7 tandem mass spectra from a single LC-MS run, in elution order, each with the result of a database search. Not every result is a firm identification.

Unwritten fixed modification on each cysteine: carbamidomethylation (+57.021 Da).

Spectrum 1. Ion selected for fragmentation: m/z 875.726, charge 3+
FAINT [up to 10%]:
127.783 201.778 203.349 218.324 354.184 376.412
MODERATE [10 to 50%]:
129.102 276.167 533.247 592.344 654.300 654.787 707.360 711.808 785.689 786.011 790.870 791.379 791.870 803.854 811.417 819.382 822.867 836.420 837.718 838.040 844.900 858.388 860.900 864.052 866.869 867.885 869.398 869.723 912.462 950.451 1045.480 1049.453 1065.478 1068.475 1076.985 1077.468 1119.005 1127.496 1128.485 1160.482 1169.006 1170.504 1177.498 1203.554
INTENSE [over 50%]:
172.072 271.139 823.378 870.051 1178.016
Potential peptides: {"NGVTTSDKDVADNN[+0.9840]QDNEDTSKTR": "35%", "NGVTTSDKDVADN[+0.9840]NQDNEDTSKTR": "35%", "NGVTTSDKDVADNNQ[+0.9840]DNEDTSKTR": "30%"}
What each peak is (top candidate):
- 276.167: y2
- 592.344: y5
- 707.360: y6
- 354.184: y6²⁺
- 836.420: y7
- 950.451: y8
- 1065.478: y9
- 533.247: y9²⁺
- 654.787: y11²⁺
- 711.808: y12²⁺
- 1076.985: y19²⁺
- 1127.496: y20²⁺
- 1178.016: y21²⁺
- 172.072: b2
- 271.139: b3
- 1203.554: b12
- 819.382: y7-NH3
- 1169.006: y21-H2O²⁺
- 869.723: parent-H2O³⁺
- 870.051: parent-NH3³⁺

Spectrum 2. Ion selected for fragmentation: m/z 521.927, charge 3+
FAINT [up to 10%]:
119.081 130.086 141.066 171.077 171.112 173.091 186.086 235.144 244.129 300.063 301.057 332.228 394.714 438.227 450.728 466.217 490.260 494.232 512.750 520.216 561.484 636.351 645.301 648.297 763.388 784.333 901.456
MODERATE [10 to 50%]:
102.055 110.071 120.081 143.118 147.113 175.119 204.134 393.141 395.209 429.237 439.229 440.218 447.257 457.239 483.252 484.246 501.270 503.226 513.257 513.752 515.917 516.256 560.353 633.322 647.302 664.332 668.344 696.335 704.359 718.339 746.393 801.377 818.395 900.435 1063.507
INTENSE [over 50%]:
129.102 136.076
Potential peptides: {"KGDTVYVN[-17.0265]AGEDKGK": "75%"}
What each peak is:
- 147.113: y1
- 204.134: y2
- 332.228: y3
- 447.257: y4
- 633.322: y6
- 704.359: y7
- 801.377: y8
- 900.435: y9
- 450.728: y9²⁺
- 1063.507: y10
- 718.339: y14²⁺
- 501.270: b5
- 664.332: b6
- 763.388: b7
- 129.102: y1-H2O
- 130.086: y1-NH3
- 483.252: b5-H2O
- 484.246: b5-NH3
- 647.302: b6-NH3
- 515.917: parent-H2O³⁺
- 516.256: parent-NH3³⁺
- 244.129: int. DK
- 102.055: E immonium
- 136.076: Y immonium

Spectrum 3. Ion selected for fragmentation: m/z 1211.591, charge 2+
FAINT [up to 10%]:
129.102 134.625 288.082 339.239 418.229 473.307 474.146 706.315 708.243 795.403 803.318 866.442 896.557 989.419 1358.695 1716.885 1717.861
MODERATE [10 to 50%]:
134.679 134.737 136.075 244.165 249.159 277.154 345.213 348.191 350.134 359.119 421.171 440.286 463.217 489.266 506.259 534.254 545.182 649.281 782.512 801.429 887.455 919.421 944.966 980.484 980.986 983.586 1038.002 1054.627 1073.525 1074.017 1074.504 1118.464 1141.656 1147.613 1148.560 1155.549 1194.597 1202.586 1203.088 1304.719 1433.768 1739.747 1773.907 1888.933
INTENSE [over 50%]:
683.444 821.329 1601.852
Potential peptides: {"IYADAN[+0.9840]GDPAEYSASNVPLKTPK": "99%"}
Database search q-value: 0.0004
What each peak is:
- 244.165: y2
- 345.213: y3
- 473.307: y4
- 683.444: y6
- 782.512: y7
- 896.557: y8
- 983.586: y9
- 1054.627: y10
- 1141.656: y11
- 1304.719: y12
- 1433.768: y13
- 1601.852: y15
- 801.429: y15²⁺
- 1716.885: y16
- 1773.907: y17
- 887.455: y17²⁺
- 1888.933: y18
- 944.966: y18²⁺
- 980.484: y19²⁺
- 1038.002: y20²⁺
- 1073.525: y21²⁺
- 277.154: b2
- 348.191: b3
- 463.217: b4
- 534.254: b5
- 649.281: b6
- 821.329: b8
- 989.419: b10
- 1118.464: b11
- 1739.747: b17
- 129.102: y1-H2O
- 803.318: b8-H2O
- 249.159: a2
- 506.259: a5
- 1202.586: parent-H2O²⁺
- 1203.088: parent-NH3²⁺
- 288.082: int. N[+0.9840]GD
- 339.239: int. PLK
- 350.134: int. YAD
- 359.119: int. DAN[+0.9840]G
- 421.171: int. YADA
- 440.286: int. PLKT
- 136.075: Y immonium
- 980.986: y19²⁺ 13C

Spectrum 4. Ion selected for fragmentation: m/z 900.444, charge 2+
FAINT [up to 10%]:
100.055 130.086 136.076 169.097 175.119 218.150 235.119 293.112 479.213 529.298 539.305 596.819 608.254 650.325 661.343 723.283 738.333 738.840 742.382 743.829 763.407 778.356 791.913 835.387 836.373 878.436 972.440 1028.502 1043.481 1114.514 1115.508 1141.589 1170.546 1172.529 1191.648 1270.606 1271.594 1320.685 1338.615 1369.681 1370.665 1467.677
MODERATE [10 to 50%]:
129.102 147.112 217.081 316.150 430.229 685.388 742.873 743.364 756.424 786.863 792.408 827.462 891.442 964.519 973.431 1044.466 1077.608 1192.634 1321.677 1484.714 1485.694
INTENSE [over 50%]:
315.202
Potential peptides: {"TDVYEN[+0.9840]LHAAGVVDPAK": "99%"}
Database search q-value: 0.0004
What each peak is:
- 147.112: y1
- 218.150: y2
- 315.202: y3
- 430.229: y4
- 529.298: y5
- 685.388: y7
- 756.424: y8
- 827.462: y9
- 964.519: y10
- 1077.608: y11
- 539.305: y11²⁺
- 1192.634: y12
- 596.819: y12²⁺
- 1321.677: y13
- 661.343: y13²⁺
- 742.873: y14²⁺
- 792.408: y15²⁺
- 217.081: b2
- 316.150: b3
- 479.213: b4
- 608.254: b5
- 723.283: b6
- 836.373: b7
- 973.431: b8
- 1044.466: b9
- 1115.508: b10
- 1172.529: b11
- 1271.594: b12
- 1370.665: b13
- 1485.694: b14
- 129.102: y1-H2O
- 130.086: y1-NH3
- 1467.677: b14-H2O
- 891.442: parent-H2O²⁺
- 169.097: int. PA
- 293.112: int. YE
- 136.076: Y immonium

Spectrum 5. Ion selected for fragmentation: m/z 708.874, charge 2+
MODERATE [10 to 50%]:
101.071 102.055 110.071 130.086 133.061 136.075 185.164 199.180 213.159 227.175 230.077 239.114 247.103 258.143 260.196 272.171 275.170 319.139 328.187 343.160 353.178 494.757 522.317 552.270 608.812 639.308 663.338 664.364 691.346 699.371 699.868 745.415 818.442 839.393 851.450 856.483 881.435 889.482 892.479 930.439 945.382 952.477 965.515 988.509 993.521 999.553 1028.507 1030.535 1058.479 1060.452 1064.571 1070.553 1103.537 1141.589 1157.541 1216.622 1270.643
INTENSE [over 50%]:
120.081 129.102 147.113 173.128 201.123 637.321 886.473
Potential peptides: {"SLIDHAYEEVLK": "99%"}
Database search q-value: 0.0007
What each peak is:
- 147.113: y1
- 260.196: y2
- 851.450: y7
- 988.509: y8
- 494.757: y8²⁺
- 1103.537: y9
- 552.270: y9²⁺
- 1216.622: y10
- 608.812: y10²⁺
- 201.123: b2
- 1058.479: b9
- 1157.541: b10
- 129.102: y1-H2O
- 130.086: y1-NH3
- 173.128: a2
- 699.868: parent-H2O²⁺
- 102.055: E immonium
- 110.071: H immonium
- 136.075: Y immonium

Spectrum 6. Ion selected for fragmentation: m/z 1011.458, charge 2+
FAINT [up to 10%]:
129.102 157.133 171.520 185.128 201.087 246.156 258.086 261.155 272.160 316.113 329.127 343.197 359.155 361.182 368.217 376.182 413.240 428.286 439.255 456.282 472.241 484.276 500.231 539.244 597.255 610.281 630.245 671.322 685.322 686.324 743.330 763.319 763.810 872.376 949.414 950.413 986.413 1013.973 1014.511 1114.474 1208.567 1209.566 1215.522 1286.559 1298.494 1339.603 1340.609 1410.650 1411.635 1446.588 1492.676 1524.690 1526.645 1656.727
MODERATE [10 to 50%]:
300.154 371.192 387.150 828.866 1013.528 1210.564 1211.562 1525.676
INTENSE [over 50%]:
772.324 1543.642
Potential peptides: {"AEDAINAEPLCEVAYN[+0.9840]NK": "45%"}
What each peak is:
- 261.155: y2
- 376.182: y3
- 539.244: y4
- 610.281: y5
- 1208.567: y10
- 201.087: b2
- 316.113: b3
- 387.150: b4
- 500.231: b5
- 129.102: y1-H2O
- 359.155: y3-NH3
- 597.255: b6-NH3
- 472.241: a5

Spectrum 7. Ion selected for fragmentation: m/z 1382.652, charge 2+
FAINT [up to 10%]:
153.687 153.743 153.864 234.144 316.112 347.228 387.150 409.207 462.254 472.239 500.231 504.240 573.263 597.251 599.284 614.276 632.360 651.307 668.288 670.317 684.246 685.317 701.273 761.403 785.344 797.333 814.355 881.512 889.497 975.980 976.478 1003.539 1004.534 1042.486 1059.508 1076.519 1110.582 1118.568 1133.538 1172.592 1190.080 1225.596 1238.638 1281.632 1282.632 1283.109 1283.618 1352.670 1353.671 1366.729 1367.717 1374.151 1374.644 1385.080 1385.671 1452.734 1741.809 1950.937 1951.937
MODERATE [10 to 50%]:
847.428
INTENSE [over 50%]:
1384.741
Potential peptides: {"AEDAINAEPLCEVAYN[+0.9840]NKEGIDLSK": "75%", "AEDAINAEPLCEVAYNN[+0.9840]KEGIDLSK": "20%"}
What each peak is (top candidate):
- 234.144: y2
- 347.228: y3
- 462.254: y4
- 632.360: y6
- 761.403: y7
- 889.497: y8
- 1003.539: y9
- 1118.568: y10
- 1281.632: y11
- 1352.670: y12
- 1950.937: y17
- 975.980: y17²⁺
- 316.112: b3
- 387.150: b4
- 500.231: b5
- 614.276: b6
- 685.317: b7
- 814.355: b8
- 597.251: b6-NH3
- 668.288: b7-NH3
- 797.333: b8-NH3
- 472.239: a5
- 599.284: int. PLCEV
- 670.317: int. PLCEVA
- 1004.534: y9 13C
- 1282.632: y11 13C
- 1353.671: y12 13C

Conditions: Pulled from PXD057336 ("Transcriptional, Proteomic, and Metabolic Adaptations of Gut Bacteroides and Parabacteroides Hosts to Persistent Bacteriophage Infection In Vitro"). Protein digestion was performed with trypsin. Setup: Orbitrap Exploris 480, HCD.